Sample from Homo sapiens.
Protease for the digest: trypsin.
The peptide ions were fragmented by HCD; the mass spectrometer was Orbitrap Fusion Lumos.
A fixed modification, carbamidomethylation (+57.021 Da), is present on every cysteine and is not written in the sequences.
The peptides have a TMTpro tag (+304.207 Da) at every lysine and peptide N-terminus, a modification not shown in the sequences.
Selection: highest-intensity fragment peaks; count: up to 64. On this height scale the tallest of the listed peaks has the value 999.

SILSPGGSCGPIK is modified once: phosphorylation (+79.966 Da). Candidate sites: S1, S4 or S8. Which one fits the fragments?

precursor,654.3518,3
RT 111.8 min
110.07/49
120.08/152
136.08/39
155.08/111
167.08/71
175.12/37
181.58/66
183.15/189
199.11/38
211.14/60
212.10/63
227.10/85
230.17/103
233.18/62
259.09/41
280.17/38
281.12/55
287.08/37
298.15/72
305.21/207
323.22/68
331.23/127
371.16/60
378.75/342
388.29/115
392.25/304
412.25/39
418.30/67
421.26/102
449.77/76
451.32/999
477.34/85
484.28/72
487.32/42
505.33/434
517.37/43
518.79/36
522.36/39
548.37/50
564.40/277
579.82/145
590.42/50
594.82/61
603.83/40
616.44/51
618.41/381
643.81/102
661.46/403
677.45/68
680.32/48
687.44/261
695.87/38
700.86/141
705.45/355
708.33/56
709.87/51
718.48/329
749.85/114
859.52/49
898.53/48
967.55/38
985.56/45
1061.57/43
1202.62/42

Putting the modification on S8 matches b4 at 705.45 and b6 at 859.52; putting it on S4 does not. Judged by b2 at 505.33, b3 at 618.41 and b4 at 705.45, the fit is to S8 and not to S1. The modification is located at S8, i.e. SILSPGGS[Phospho]CGPIK.

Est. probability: 98%
Assignments: {"155.08": "PG internal", "183.15": "PI-CO internal", "211.14": "PI internal", "212.10": "PGG internal", "305.21": "tag ion", "331.23": "y3++", "392.25": "b1", "451.32": "y1", "477.34": "a2", "487.32": "b2-H2O", "505.33": "b2", "564.40": "y2", "579.82": "y9-H3PO4++", "590.42": "a3", "618.41": "b3", "661.46": "y3", "677.45": "a4", "687.44": "b4-H2O", "705.45": "b4", "718.48": "y4", "859.52": "b6", "898.53": "b7-H2O", "985.56": "b8-H3PO4", "1061.57": "y8-H3PO4", "1202.62": "b10-H3PO4"}